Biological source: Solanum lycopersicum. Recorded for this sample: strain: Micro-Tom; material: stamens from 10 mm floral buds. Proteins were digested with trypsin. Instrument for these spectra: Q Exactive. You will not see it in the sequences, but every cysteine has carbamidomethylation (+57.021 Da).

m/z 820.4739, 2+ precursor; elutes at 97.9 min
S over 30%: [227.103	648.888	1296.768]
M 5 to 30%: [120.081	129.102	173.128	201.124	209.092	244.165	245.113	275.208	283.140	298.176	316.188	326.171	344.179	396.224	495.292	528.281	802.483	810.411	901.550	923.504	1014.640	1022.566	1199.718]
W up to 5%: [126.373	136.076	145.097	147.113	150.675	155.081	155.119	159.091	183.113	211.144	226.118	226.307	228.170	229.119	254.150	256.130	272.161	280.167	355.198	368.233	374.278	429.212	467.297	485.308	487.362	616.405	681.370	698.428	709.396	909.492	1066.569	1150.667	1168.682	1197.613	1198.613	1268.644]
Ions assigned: y1 = 147.113 | y2 = 275.208 | y3 = 374.278 | y4 = 487.362 | y5 = 616.405 | y6 = 802.483 | y7 = 901.550 | y8 = 1014.640 | y10 = 1199.718 | y11 = 1296.768 | y11^2+ = 648.888 | y12^2+ = 698.428 | b2 = 245.113 | b3 = 344.179 | y1-H2O = 129.102 | b2-H2O = 227.103 | b3-H2O = 326.171 | a3 = 316.188 | int PG = 155.081 | int TV-CO = 173.128 | int TV-H2O = 183.113 | int TV = 201.124 | int VK = 228.170 | int VPG = 254.150 | int TVP-H2O = 280.167 | int PGQ = 283.140 | int TVP = 298.176 | int TVPG = 355.198 | int PGQL = 396.224 | int WEI = 429.212 | int PGQLV = 495.292 | int LVWE = 528.281 | int PGQLVW = 681.370 | imm(W) = 159.091
Rank 1: (+42.01)-TTVPGQLVWEIVKK (99%)
Modifications: acetylation on the N-terminus | Molecular formula: C77H126N18O21 | Matched intensity: 78% | Backbone bonds with an ion: 11 of 13